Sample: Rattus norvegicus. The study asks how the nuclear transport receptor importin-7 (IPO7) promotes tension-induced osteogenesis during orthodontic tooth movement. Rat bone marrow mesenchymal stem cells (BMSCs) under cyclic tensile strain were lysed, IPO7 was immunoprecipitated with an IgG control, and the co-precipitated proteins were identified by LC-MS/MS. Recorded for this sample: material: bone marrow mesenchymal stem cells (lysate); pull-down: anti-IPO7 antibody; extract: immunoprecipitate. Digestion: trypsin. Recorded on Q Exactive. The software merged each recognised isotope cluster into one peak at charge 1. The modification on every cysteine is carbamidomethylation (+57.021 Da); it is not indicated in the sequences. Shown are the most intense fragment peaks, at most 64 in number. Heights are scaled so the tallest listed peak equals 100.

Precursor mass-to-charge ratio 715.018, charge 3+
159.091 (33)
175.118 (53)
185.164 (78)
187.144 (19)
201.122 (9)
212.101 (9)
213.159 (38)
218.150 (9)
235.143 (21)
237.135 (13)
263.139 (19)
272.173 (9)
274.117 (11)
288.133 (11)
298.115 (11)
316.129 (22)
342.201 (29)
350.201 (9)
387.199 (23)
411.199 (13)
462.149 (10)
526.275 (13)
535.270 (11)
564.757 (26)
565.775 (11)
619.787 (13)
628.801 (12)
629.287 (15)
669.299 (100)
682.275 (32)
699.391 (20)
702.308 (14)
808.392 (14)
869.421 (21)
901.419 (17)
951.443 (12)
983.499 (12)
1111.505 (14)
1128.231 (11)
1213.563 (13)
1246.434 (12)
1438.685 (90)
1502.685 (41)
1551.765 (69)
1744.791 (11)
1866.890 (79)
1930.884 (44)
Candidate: LVEWIVM[Oxidation]QCGPDVGRPDR
Certainty: 99%
Modifications: oxidation on M7; Formula: C92H147N27O28S2; Share of listed intensity explained: 67%; Backbone bonds with an ion: 10 of 17; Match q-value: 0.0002
Fragment assignments:
Imm-W	159.091
y1	175.118
a2	185.164
b2	213.159
int EW-CO	288.133
int EW	316.129
b3	342.201
y6^2	350.201
y3	387.199
y4-NH3	526.275
y10^2	564.757
y11-H2O^2	619.787
y11^2	628.801
y6	699.391
y12^2	702.308
y14^2	808.392
y15-CH4SO^2	869.421
y15^2	901.419
y10-NH3	1111.505
y13-CH4SO	1438.685
y13	1502.685
y14-CH4SO	1551.765
y16-CH4SO	1866.890
y16	1930.884